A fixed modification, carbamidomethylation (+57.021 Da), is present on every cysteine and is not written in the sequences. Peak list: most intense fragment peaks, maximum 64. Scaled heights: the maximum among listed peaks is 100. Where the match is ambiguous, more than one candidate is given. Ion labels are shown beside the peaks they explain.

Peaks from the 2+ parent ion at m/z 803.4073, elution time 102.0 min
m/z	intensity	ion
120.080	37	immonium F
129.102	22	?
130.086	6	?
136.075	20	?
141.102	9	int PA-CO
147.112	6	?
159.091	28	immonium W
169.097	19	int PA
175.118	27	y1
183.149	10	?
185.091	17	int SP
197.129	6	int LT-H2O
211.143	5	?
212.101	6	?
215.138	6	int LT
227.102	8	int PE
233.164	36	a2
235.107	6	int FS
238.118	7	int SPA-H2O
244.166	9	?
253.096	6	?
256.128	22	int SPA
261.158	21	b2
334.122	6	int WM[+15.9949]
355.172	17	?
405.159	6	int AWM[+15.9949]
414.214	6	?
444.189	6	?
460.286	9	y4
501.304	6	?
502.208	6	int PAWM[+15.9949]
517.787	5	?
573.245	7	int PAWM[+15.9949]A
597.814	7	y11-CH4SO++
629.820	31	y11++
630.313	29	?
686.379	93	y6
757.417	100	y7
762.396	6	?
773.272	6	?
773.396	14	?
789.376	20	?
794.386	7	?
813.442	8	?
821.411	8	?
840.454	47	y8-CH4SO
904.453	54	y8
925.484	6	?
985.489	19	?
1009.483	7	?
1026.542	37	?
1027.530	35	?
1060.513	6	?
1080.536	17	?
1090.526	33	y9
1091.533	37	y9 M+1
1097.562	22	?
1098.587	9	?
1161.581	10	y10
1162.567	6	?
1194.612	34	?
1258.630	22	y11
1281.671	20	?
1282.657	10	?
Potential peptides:
#1 LFSPAWM[+15.9949]APEALTR, almost certain
Chemical formula: C74H112N18O20S | Theoretical neutral mass: 1604.8021 Da | From protein: ILK (MEDL_63016, A0A8S3V1Y2) | Protein positions: 347-360 | Species: Mytilus edulis

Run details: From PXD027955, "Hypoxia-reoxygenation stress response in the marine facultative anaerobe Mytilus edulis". Sample from Mytilus edulis. The sample: material: digestive gland mitochondria; extract: phosphoprotein enrichment; treatment: hypoxia-reoxygenation (10 min anoxia, 15 min reoxygenation). Peptides were produced with trypsin as the protease. Tandem mass spectra were obtained on Q Exactive.